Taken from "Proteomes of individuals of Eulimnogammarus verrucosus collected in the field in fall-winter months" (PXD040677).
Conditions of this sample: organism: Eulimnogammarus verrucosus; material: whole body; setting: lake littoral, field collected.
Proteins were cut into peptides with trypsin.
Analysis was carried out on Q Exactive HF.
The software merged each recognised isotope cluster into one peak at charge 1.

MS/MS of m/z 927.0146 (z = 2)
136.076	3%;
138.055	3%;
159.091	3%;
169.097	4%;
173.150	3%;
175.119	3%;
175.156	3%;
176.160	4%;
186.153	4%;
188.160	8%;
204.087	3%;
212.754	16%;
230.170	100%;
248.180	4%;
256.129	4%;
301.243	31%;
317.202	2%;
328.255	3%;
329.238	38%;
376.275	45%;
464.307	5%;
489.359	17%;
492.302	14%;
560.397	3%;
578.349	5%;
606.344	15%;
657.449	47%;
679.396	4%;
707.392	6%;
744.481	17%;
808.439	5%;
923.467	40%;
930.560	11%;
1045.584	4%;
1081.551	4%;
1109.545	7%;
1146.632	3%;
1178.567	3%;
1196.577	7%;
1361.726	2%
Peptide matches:
1. (+229.16)-VYNTSDWTPAIK(+229.16) (prob. 99%)
Molecular formula: C80[13C]8H135N17[15N]2O24
Monoisotopic mass: 1852.0136 Da
Mass error: +0.5 ppm
Explained peaks:
136.076	3% = Y immonium;
138.055	3% = ?;
159.091	3% = W immonium;
169.097	4% = int. PA;
173.150	3% = ?;
175.119	3% = ?;
175.156	3% = ?;
176.160	4% = ?;
186.153	4% = ?;
188.160	8% = ?;
204.087	3% = ?;
212.754	16% = ?;
230.170	100% = tag ion;
248.180	4% = ?;
256.129	4% = ?;
301.243	31% = a1;
317.202	2% = ?;
328.255	3% = ?;
329.238	38% = b1;
376.275	45% = y1;
464.307	5% = a2;
489.359	17% = y2;
492.302	14% = b2;
560.397	3% = y3;
578.349	5% = a3;
606.344	15% = b3;
657.449	47% = y4;
679.396	4% = a4;
707.392	6% = b4;
744.481	17% = ?;
808.439	5% = ?;
923.467	40% = ?;
930.560	11% = ?;
1045.584	4% = ?;
1081.551	4% = ?;
1109.545	7% = ?;
1146.632	3% = y8;
1178.567	3% = b8-H2O;
1196.577	7% = b8;
1361.726	2% = y10